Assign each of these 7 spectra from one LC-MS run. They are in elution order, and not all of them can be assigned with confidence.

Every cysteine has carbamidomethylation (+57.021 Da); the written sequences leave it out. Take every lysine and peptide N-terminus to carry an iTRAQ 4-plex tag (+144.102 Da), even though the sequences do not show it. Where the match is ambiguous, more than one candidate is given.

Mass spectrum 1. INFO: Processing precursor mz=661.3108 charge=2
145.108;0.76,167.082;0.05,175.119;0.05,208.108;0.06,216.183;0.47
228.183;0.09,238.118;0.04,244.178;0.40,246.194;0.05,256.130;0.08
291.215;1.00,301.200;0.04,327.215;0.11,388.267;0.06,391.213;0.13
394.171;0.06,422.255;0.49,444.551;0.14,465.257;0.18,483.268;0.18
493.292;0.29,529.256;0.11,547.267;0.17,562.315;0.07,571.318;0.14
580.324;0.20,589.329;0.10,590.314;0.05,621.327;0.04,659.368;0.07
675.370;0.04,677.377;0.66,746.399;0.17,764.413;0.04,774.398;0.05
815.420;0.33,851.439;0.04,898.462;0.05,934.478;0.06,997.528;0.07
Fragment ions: intact tag (145.108); a1 (216.183); int PSA-H2O (238.118); b1 (244.178); int PSA (256.130); y1 (291.215); b2-CH4SO (327.215); b2 (391.213); y2 (422.255); y3 (493.292); b4-H3PO4 (547.267); y4-H2O (562.315); y4 (580.324); y5-H2O (659.368); y5 (677.377); y6-H3PO4 (746.399)
First choice: VM[Oxidation]SS[Phospho]PSAMK
Probability: 0.65
Lower-ranked matches: VM[Oxidation]S[Phospho]SPSAMK, probability 0.35
The doubt is over which residue is modified.
Observed mass: 1320.607 Da

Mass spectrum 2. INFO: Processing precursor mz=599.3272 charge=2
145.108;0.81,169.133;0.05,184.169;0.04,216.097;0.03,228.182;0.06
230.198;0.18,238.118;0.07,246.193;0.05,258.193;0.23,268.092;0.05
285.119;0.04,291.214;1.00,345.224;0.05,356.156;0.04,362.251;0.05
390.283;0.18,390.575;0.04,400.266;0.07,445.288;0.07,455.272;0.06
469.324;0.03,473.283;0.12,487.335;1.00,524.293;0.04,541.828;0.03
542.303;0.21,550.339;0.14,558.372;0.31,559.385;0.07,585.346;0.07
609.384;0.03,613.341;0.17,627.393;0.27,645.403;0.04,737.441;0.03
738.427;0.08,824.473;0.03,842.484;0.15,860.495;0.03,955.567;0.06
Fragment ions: intact tag (145.108); int SQ (216.097); a1 (230.198); b1 (258.193); y1 (291.214); b2 (345.224); y2 (390.283); a3 (445.288); b3-H2O (455.272); y3-H2O (469.324); b3 (473.283); y3 (487.335); b4-H3PO4 (542.303); p-H3PO4++ (550.339); y4 (558.372); b5-H3PO4 (613.341); y5-H3PO4 (627.393); y7-H3PO4 (842.484)
First choice: ISQS[Phospho]APVK
Probability: 0.99
Elemental formula: C44[13C]6H89N12[15N]2O17P
Observed mass: 1196.640 Da
Order not fixed by the main ion series: none

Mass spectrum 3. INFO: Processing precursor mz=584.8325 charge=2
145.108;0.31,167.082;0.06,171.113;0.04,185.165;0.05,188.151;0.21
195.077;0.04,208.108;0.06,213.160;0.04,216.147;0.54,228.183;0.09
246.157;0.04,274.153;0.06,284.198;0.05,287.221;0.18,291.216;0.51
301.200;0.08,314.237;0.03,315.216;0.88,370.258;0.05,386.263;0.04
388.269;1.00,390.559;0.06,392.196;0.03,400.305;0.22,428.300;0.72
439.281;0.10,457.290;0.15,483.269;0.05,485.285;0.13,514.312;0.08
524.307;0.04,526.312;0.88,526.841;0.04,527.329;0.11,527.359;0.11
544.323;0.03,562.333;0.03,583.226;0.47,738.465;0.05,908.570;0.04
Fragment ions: intact tag (145.108); int VI-CO (185.165); a1 (188.151); int VI (213.160); b1 (216.147); a2 (287.221); y1 (291.216); b2 (315.216); y2-H2O (370.258); y2 (388.269); a3 (400.305); b3 (428.300); y3-H3PO4 (457.290); y4-H3PO4 (544.323)
First choice: AVIVSS[Phospho]PK
Probability: 0.95
Lower-ranked matches: AVIVS[Phospho]SPK, probability 0.05
The doubt is over which residue is modified.
Elemental formula: C44[13C]6H90N11[15N]2O16P
Observed mass: 1167.650 Da
Order not fixed by the main ion series: V4-S6

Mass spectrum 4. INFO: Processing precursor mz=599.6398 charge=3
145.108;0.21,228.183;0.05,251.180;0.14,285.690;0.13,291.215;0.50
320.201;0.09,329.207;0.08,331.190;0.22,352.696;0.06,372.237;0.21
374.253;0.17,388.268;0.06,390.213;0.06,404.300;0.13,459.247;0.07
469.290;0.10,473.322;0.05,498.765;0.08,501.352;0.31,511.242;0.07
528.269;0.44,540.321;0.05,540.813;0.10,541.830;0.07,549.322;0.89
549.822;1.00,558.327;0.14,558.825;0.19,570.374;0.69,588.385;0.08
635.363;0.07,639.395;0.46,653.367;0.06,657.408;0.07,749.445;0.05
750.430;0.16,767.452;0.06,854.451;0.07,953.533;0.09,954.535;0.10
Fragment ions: intact tag (145.108); y3++ (251.180); y4-H3PO4++ (285.690); y1 (291.215); y5-H3PO4++ (329.207); b2 (372.237); y2 (404.300); b3 (469.290); y3 (501.352); b4-NH3 (549.322); y4-H3PO4 (570.374); b5-H2O (635.363); y5-H3PO4 (657.408); b8 (854.451)
First choice: INPPSSGGTSSS[Phospho]PIK
Probability: 0.70
Lower-ranked matches: INPPSSGGTSS[Phospho]SPIK, probability 0.20
The doubt is over which residue is modified.
Observed mass: 1795.898 Da

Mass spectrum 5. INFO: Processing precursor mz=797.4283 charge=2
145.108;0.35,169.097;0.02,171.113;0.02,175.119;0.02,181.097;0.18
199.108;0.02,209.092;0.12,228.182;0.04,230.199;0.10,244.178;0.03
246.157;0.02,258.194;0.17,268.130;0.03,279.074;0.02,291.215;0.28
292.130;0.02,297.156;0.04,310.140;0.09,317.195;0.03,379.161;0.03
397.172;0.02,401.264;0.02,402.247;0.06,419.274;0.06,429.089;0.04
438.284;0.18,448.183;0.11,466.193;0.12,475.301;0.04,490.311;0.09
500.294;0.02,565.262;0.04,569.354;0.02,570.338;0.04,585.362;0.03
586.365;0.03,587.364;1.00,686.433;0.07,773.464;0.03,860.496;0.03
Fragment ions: intact tag (145.108); int PA (169.097); int PT-CO (171.113); int PT-H2O (181.097); int PT (199.108); a1 (230.199); b1 (258.194); int PT[Phospho] (279.074); y1 (291.215); int PAQ (297.156); y2-H2O (401.264); y2-NH3 (402.247); y2 (419.274); b3-H3PO4 (438.284); y3 (490.311); y4-H2O (569.354); y4-NH3 (570.338); y4 (587.364); y5 (686.433); y6 (773.464); y7 (860.496)
First choice: LPT[Phospho]PTSSVPAQK
Probability: 0.95
Elemental formula: C62[13C]6H117N16[15N]2O23P
Observed mass: 1592.842 Da
Order not fixed by the main ion series: P2-T5

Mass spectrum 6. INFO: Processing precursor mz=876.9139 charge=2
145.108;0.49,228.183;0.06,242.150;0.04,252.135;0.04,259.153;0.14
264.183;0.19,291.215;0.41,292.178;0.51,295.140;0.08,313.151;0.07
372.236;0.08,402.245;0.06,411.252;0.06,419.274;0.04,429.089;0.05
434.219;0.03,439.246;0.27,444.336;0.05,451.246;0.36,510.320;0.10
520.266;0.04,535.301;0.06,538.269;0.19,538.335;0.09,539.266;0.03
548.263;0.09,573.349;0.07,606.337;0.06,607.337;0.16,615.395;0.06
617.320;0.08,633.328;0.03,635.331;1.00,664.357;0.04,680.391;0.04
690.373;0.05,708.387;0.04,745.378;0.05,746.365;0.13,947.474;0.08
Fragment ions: intact tag (145.108); a1 (264.183); y1 (291.215); b1 (292.178); int PSQ-H2O (295.140); int PSQ (313.151); a2 (411.252); y2-NH3 (434.219); b2 (439.246); y2 (451.246); a3 (510.320); y3-H2O (520.266); b4-H3PO4 (607.337); y4-H2O (617.320); y4 (635.331); b5-H3PO4 (708.387); y5-H2O (745.378); y5-NH3 (746.365); y7 (947.474)
First choice: FFVS[Phospho]TPSQPSCK
Probability: 0.70
Lower-ranked matches: FFVST[Phospho]PSQPSCK, probability 0.30
The doubt is over which residue is modified.
Observed mass: 1751.813 Da

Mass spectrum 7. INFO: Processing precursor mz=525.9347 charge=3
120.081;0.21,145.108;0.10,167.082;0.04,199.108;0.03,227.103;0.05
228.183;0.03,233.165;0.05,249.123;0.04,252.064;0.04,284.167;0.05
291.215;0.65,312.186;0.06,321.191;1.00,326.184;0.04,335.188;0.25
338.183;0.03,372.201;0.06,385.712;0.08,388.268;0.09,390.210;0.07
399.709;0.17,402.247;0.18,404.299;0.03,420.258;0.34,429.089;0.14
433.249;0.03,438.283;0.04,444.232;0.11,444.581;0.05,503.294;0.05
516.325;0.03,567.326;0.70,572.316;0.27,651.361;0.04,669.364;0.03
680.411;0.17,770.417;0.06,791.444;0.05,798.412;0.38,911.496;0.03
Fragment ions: immonium F (120.081); intact tag (145.108); int PE-CO (199.108); int PE (227.103); y3++ (284.167); y1 (291.215); b3-H2O (372.201); b3 (390.210); y2-H2O (402.247); y2 (420.258); b4 (503.294); y3 (567.326); b5-H3PO4 (572.316); b6-H3PO4 (669.364); y4 (680.411); y5-H2O (791.444); b7-H3PO4 (798.412); b8-H3PO4 (911.496)
First choice: SGTLS[Phospho]PEIFEK
Probability: 0.99
Elemental formula: C62[13C]6H111N14[15N]2O24P
Observed mass: 1574.782 Da
Order not fixed by the main ion series: S1-T3, S5-E7

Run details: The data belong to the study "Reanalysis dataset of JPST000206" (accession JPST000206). The sample analysed here came from Homo sapiens. Recorded for this sample: strain: HCT116; material: cells; extract: IMAC phosphopeptide enrichment; itraq mix: metastatic clone (116, 117) and non-metastatic parent clone (114, 115). Enzyme used for proteolysis: trypsin. Instrument = LTQ Orbitrap Velos.